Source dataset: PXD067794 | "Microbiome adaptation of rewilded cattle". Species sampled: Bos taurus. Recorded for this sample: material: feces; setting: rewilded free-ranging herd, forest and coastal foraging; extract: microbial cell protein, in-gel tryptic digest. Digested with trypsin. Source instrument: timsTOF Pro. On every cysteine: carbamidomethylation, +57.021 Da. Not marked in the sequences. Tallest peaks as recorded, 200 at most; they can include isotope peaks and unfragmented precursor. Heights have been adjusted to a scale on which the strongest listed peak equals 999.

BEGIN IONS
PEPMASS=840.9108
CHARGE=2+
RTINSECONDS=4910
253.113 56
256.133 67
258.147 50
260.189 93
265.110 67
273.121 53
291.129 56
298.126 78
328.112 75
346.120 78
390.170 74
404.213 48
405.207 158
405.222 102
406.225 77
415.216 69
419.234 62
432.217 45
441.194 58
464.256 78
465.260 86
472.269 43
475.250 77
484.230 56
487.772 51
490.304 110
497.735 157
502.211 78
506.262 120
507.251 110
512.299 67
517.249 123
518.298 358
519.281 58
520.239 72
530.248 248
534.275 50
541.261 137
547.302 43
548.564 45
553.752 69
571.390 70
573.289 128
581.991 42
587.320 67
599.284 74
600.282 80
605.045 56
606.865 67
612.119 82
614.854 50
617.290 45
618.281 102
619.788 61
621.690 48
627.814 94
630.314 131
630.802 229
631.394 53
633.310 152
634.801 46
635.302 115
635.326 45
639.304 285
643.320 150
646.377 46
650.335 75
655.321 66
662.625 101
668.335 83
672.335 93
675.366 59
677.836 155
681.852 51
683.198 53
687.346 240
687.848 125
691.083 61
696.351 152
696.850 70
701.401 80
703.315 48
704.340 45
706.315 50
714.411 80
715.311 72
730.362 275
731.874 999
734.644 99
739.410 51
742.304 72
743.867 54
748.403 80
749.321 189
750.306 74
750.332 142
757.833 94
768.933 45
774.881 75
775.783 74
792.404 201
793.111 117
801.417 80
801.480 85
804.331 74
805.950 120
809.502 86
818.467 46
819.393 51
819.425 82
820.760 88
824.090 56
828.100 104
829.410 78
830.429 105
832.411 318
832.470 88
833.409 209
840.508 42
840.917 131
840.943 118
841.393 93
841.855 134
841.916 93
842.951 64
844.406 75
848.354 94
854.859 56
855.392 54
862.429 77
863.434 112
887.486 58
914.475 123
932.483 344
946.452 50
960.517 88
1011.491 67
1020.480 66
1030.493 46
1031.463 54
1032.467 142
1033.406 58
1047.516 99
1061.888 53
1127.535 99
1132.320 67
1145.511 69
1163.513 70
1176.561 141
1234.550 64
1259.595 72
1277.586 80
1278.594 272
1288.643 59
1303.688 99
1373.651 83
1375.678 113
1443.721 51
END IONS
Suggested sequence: VSAFIDWIDETIASN
Estimated confidence: confident
Elemental formula: C76H113N17O26; Error: +1.7 ppm; Bond coverage: 10 of 14; Residues the ladder does not order: V1-A3, A13-N15
Assignments:
b3	258.147
y3-H2O	273.121
y3	291.129
y4	404.213
b4	405.207
b5	518.298
b6	633.310
y7	749.321
b7	819.393
parent-NH3++	832.411
y8-H2O	844.406
y8	862.429
b8-H2O	914.475
b8	932.483
y9-H2O	1030.493
y9-NH3	1031.463
b9	1047.516
y10-H2O	1145.511
y10	1163.513
b10	1176.561
b11-H2O	1259.595
b11	1277.586
b13-H2O	1443.721